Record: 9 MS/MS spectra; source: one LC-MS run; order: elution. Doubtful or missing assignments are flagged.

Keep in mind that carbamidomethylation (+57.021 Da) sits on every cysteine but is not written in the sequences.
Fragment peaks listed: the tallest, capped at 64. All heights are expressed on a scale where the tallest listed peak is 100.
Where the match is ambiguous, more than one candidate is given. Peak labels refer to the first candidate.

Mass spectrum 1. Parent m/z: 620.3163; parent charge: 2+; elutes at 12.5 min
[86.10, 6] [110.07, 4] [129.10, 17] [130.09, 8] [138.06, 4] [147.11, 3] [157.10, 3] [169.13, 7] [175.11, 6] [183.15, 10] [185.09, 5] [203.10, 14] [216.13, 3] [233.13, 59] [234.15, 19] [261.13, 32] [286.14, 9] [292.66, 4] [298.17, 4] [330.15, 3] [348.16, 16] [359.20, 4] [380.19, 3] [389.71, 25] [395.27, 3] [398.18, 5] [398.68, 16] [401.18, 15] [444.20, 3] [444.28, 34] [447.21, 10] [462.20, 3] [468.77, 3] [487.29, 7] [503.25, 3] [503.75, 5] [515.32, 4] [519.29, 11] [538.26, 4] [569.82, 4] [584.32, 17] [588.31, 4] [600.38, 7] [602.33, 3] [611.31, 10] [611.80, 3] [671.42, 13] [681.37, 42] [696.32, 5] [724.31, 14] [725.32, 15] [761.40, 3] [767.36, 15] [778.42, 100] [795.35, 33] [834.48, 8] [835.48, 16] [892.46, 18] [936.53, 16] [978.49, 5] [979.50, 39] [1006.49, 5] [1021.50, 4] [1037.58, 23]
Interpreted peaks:
- 86.10: immonium L/I
- 110.07: immonium H
- 129.10: y1-H2O
- 130.09: y1-NH3
- 147.11: y1
- 216.13: y2-H2O
- 234.15: y2
- 298.17: int. PIS
- 398.18: b6^2
- 398.68: b6^2 iso1
- 401.18: b3
- 444.28: y4
- 503.25: b8^2
- 503.75: b8^2 iso1
- 515.32: y5
- 538.26: b9-NH3^2
- 611.31: p-NH3^2
- 696.32: a5
- 724.31: b5
- 725.32: b5 iso1
- 767.36: a6
- 795.35: b6
First choice: REDWHAPISK selected as M+1 70% or M(+15.99)ISNPPPPTNR 5% or something unlisted 25%

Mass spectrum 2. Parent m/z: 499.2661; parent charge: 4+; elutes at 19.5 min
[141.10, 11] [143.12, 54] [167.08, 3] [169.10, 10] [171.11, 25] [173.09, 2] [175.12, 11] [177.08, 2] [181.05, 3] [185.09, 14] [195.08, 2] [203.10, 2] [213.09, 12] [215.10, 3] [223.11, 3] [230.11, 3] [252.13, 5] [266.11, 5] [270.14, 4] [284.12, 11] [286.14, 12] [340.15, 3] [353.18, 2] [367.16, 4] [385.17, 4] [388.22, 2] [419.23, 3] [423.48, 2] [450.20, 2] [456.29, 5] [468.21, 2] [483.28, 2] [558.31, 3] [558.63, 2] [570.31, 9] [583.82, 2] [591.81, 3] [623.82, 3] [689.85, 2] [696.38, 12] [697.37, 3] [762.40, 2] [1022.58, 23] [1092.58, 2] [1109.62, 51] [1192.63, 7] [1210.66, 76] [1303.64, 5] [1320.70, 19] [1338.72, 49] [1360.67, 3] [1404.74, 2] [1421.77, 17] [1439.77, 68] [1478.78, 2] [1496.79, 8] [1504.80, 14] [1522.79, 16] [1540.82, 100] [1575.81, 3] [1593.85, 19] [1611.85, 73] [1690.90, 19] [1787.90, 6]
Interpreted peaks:
- 143.12: a2
- 167.08: int. PS-H2O
- 169.10: int. PA
- 171.11: b2
- 173.09: int. AT
- 175.12: y1
- 185.09: int. PS
- 203.10: int. TT
- 213.09: int. DP
- 215.10: int. VD
- 230.11: int. TQ
- 252.13: int. PAT-H2O
- 270.14: int. PAT
- 284.12: int. DPA
- 286.14: b3
- 385.17: int. DPAT
- 483.28: y8^2
- 570.31: y16^3
- 689.85: b14-NH3^2
- 696.38: y6
- 762.40: y14-NH3^2
- 1022.58: y9
- 1109.62: y10
- 1210.66: y11
- 1338.72: y12
- 1421.77: y13-H2O
- 1439.77: y13
- 1522.79: y14-H2O
- 1540.82: y14
- 1593.85: y15-H2O
- 1611.85: y15
- 1690.90: y16-H2O
First choice: AVDPATTQTSGLRPSTHVR 99%
Explained intensity: 84% | Species: Sordaria macrospora | Cleavage: one end was not made by the enzyme

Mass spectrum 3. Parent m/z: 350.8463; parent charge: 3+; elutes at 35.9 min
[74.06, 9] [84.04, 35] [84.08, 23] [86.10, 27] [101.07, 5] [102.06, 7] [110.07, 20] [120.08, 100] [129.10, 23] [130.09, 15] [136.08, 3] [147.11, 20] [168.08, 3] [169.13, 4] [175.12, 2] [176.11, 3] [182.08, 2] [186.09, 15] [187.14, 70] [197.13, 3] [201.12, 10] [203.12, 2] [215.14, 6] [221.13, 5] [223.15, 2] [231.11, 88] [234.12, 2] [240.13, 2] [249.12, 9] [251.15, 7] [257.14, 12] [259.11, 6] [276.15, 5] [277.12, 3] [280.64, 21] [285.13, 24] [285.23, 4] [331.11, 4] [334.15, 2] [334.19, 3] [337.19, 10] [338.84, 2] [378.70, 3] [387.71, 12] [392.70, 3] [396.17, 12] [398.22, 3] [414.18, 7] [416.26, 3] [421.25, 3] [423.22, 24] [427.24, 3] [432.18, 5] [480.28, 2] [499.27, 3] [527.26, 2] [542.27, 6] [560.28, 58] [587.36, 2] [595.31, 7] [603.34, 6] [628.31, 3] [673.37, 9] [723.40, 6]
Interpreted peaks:
- 74.06: immonium T
- 84.04: immonium E-H2O
- 84.08: immonium K-NH3
- 86.10: immonium L/I
- 102.06: a1
- 110.07: immonium H
- 120.08: immonium F
- 129.10: y1-H2O
- 130.09: y1-NH3
- 147.11: y1
- 187.14: int. TI-CO
- 197.13: int. TI-H2O
- 215.14: int. TI
- 223.15: int. IH-CO
- 249.12: a2
- 251.15: int. IH
- 257.14: int. HF-CO
- 259.11: b2-H2O
- 276.15: y2
- 277.12: b2
- 280.64: y4^2
- 285.13: int. HF
- 337.19: y5^2
- 378.70: y6-H2O^2
- 387.71: y6^2
- 396.17: int. HFE-H2O
- 398.22: int. IHF
- 414.18: int. HFE
- 423.22: y3
- 499.27: int. FTIH
- 527.26: int. IHFE
- 542.27: y4-H2O
- 560.28: y4
- 628.31: b5
- 673.37: y5
First choice: EFTIHFEK 99%
Explained intensity: 75% | Species: Sordaria macrospora | Cleavage: one end was not made by the enzyme

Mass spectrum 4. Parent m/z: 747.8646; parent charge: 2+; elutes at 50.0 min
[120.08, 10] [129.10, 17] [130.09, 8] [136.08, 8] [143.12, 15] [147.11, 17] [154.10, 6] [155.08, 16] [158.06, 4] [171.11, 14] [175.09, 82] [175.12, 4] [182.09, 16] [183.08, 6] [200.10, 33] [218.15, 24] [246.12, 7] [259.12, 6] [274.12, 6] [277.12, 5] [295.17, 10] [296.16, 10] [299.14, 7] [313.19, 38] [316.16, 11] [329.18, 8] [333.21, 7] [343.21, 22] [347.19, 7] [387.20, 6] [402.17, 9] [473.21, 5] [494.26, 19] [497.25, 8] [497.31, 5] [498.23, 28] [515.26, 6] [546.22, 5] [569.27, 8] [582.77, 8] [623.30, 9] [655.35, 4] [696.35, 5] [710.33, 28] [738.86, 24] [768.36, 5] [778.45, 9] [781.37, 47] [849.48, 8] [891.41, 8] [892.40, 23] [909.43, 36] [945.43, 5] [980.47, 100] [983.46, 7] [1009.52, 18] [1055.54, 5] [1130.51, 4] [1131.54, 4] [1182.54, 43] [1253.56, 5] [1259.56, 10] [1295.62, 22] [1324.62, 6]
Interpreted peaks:
- 120.08: immonium F
- 129.10: y1-H2O
- 130.09: y1-NH3
- 143.12: a2
- 147.11: y1
- 171.11: b2
- 333.21: y3
- 738.86: p-H2O^2
- 778.45: y7
- 849.48: y8
- 1009.52: y9
- 1253.56: y11
- 1324.62: y12
First choice: AVAN(+0.98)ECAANFISVK 85% or something unlisted 15%
Explained intensity: 16% | Species: Sordaria macrospora

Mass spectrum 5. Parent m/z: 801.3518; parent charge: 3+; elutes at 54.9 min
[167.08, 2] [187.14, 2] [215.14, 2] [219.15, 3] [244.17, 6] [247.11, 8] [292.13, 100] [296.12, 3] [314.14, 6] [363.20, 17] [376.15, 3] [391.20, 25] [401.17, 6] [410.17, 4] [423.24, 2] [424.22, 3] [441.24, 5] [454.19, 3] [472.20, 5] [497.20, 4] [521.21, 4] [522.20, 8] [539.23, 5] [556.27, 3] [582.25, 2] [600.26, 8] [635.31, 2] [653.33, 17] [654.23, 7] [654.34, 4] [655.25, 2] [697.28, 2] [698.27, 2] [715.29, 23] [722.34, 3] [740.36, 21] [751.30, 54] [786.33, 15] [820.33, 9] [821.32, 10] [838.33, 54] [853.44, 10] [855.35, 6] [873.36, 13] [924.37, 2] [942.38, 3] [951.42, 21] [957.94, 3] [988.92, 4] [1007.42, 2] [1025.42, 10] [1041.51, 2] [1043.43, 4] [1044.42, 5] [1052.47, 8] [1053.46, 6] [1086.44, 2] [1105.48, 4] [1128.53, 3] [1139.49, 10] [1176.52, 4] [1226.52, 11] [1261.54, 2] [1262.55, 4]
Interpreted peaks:
- 187.14: int. TL-CO
- 215.14: int. TL
- 244.17: y2
- 292.13: b3
- 296.12: int. PSE-H2O
- 314.14: int. PSE
- 363.20: a4
- 376.15: y6^2
- 391.20: b4
- 401.17: int. PSES
- 441.24: y4-H3PO4
- 472.20: int. PSESA
- 521.21: y4-H2O
- 522.20: y4-NH3
- 539.23: y4
- 556.27: y5-H3PO4
- 600.26: int. PSESAQ
- 653.33: y6-H3PO4
- 740.36: y7-H3PO4
- 751.30: y6
- 820.33: y7-H2O
- 821.32: y7-NH3
- 838.33: y7
- 853.44: y8-H3PO4
- 951.42: y8
- 1041.51: y10-H3PO4
- 1052.47: y9
- 1105.48: b11
- 1128.53: y11-H3PO4
- 1139.49: y10
- 1176.52: b12
- 1226.52: y11
First choice: SGFVPSESAQDASSTLSPDQS(+79.97)PK 95%
Explained intensity: 74% | Species: Sordaria macrospora

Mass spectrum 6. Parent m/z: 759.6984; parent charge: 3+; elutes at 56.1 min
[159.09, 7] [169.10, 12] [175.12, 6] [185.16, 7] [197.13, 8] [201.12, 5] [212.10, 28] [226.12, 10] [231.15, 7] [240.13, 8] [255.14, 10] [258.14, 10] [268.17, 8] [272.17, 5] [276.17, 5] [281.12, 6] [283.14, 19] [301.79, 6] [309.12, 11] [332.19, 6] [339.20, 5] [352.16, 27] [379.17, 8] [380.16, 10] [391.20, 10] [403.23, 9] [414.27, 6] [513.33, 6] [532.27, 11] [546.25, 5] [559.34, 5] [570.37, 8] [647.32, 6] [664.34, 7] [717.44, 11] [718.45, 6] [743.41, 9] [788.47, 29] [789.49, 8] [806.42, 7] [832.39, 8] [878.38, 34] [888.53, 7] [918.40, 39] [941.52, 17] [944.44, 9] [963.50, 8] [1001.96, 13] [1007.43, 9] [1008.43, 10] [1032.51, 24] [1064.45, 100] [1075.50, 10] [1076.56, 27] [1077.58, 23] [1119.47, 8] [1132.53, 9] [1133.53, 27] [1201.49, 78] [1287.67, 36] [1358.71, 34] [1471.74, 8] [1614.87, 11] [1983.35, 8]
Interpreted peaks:
- 258.14: y2-NH3
- 276.17: b2
- 332.19: y3
- 391.20: b3
- 403.23: y4
- 532.27: y5
- 743.41: b7-H2O
- 878.38: y9
- 963.50: b9
- 1001.96: b20^2
- 1007.43: y10
- 1064.45: y11
- 1076.56: b10
- 1201.49: y12
First choice: KFDLGSLMALHGESGSDEAGQK 99%
Explained intensity: 35% | Species: Sordaria macrospora | Cleavage: one end was not made by the enzyme

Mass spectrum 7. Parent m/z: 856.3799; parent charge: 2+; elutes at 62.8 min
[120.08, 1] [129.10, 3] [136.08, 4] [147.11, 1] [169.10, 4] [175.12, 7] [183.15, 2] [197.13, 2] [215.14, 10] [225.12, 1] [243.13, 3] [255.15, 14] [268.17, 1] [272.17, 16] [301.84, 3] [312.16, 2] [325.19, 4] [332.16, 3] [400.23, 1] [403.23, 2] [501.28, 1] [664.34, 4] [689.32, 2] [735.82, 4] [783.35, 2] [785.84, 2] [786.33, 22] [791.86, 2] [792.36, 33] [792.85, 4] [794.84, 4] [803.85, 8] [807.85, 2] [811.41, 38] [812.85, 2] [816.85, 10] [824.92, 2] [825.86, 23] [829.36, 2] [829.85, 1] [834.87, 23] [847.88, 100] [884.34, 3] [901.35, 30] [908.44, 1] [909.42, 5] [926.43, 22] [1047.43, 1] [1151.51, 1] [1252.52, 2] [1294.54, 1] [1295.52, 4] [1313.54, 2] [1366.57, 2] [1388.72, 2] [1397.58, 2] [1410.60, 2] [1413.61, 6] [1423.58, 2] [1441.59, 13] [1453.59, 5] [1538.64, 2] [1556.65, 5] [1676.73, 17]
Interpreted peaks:
- 120.08: immonium F
- 136.08: immonium Y
- 175.12: y1
- 215.14: a2
- 225.12: b2-H2O
- 243.13: b2
- 255.15: y2-NH3
- 272.17: y2
- 312.16: b3-H2O
- 400.23: y3
- 501.28: y4
- 664.34: y5
- 783.35: y13-NH3^2
- 786.33: b7
- 791.86: y13^2
- 811.41: y6
- 847.88: p-NH3^2
- 901.35: b8
- 908.44: y7-H2O
- 909.42: y7-NH3
- 926.43: y7
- 1423.58: b12-NH3
First choice: ELSATFDDFYTQPR and a sodium ion in place of a proton (+21.982 Da), position not fixed by the fragments 90%
Species: Sordaria macrospora

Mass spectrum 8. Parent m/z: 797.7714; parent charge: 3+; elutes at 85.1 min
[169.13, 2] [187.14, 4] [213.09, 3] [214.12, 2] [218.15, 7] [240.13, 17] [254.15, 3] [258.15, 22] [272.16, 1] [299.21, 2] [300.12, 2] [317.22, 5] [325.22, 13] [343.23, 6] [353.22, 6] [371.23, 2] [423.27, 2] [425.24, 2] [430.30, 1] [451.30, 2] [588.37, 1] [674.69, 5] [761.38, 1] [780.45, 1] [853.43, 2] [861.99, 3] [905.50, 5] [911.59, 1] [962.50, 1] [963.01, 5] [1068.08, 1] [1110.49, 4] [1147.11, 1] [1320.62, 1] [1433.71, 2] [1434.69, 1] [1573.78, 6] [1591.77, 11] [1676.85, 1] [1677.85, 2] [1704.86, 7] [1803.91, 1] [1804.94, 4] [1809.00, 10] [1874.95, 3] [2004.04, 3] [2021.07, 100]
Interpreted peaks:
- 213.09: int. PD
- 218.15: y2
- 240.13: b3-H2O
- 254.15: int. GTL-H2O
- 258.15: b3
- 272.16: int. GTL
- 299.21: y3-H2O
- 300.12: int. PDS
- 317.22: y3
- 343.23: a4
- 353.22: b4-H2O
- 371.23: b4
- 430.30: y4
- 588.37: y6
- 911.59: y9
- 962.50: y17^2
- 1803.91: b16
- 1809.00: y16
- 2004.04: y18-NH3
- 2021.07: y18
First choice: VGTLPDSYSQM(+31.99)LRPILSAIVAK 35% or something unlisted 65%

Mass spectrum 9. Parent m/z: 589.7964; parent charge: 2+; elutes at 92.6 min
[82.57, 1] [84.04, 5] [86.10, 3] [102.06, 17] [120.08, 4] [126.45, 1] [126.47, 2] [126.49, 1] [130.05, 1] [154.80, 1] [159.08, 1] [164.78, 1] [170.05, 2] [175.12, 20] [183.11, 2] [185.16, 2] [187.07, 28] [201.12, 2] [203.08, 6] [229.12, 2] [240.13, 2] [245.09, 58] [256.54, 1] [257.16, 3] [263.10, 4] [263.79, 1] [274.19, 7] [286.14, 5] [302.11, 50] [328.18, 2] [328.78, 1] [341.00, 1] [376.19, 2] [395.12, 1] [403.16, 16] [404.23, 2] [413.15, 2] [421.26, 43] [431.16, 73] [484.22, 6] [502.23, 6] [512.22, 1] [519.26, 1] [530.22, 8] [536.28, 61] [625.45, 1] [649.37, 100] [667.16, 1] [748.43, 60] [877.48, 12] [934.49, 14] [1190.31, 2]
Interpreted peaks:
- 84.04: immonium E-H2O
- 86.10: immonium L/I
- 102.06: immonium E
- 120.08: immonium F
- 159.08: int. GE-CO
- 175.12: y1
- 187.07: int. GE
- 201.12: int. EV-CO
- 229.12: int. EV
- 245.09: b2
- 257.16: y2-NH3
- 263.10: int. DF
- 274.19: y2
- 286.14: int. GEV
- 302.11: b3
- 328.18: int. VLD
- 403.16: a4
- 404.23: y3-NH3
- 413.15: b4-H2O
- 421.26: y3
- 431.16: b4
- 502.23: a5
- 512.22: b5-H2O
- 519.26: y4-NH3
- 530.22: b5
- 536.28: y4
- 649.37: y5
- 748.43: y6
- 877.48: y7
- 934.49: y8
First choice: FN(-17.03)GEVLDFVR 75% or something unlisted 25%

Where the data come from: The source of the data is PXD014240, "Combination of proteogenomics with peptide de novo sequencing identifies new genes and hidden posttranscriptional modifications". Source organism: Sordaria macrospora. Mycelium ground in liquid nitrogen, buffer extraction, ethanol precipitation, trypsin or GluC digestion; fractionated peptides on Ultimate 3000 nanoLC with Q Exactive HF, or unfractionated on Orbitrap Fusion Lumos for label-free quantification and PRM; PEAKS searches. Experimental condition: strain: R19027 (wild type); genotype: wild type; genome: PRJNA391581; material: mycelium; time: 7 days; medium: BMM liquid medium; method: trypsin digestion, pH 8. Enzyme used for proteolysis: trypsin.